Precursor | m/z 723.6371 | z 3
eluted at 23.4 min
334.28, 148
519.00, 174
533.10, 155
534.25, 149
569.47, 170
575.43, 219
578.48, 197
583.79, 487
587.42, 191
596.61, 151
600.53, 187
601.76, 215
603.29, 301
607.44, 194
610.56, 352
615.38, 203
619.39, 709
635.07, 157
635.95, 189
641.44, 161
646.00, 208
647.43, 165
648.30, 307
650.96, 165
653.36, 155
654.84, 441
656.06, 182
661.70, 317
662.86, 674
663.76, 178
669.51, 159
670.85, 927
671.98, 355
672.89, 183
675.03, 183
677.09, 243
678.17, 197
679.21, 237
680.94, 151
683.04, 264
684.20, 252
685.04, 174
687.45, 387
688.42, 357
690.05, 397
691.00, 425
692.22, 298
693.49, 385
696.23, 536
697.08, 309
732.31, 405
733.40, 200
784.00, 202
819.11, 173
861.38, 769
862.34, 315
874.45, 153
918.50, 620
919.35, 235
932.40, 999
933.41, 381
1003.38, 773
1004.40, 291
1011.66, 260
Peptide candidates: {"M[+15.9949]GEAQDKM[+15.9949]NEAAEENAEAAK": "very strong"}
Modified residues: oxidation on M1 and oxidation on M8
Formula: C84H137N25O38S2
Precursor mass error: -4.7 ppm
Share of listed intensity explained: 40%
Bond coverage: 9 of 19
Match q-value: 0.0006
Protein: Lipoprotein (PP_5661, A0A140FWL3)
Protein positions: 42-61
Measured neutral mass: 2167.889 Da
Residues the ladder does not order: G2-E3, A4-Q5, K7-E10, N15-K20
Ion assignments: 603.29 (y6); 732.31 (y7); 861.38 (y8); 932.40 (y9); 1003.38 (y10); 819.11 (y15++); 918.50 (y17++); 1011.66 (y19++); 533.10 (b5); 648.30 (b6); 583.79 (b10++); 619.39 (b11++); 654.84 (b12++); 784.00 (b14++); 733.40 (y7 M+1); 862.34 (y8 M+1); 933.41 (y9 M+1); 1004.40 (y10 M+1)

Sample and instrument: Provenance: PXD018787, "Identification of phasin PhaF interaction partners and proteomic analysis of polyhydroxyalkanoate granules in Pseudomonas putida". organism=Pseudomonas putida KT2440. Sample conditions: strain: KT2440; material: PHA granules; medium: M63 nitrogen-limited minimal medium with 15 mM sodium octanoate; time: 24 hours; extract: sucrose gradient granule isolation. The sample was digested using trypsin. Run on LTQ Orbitrap Velos, fragmented with CID. Fragment masses are of low resolution, good to about 0.5 m/z.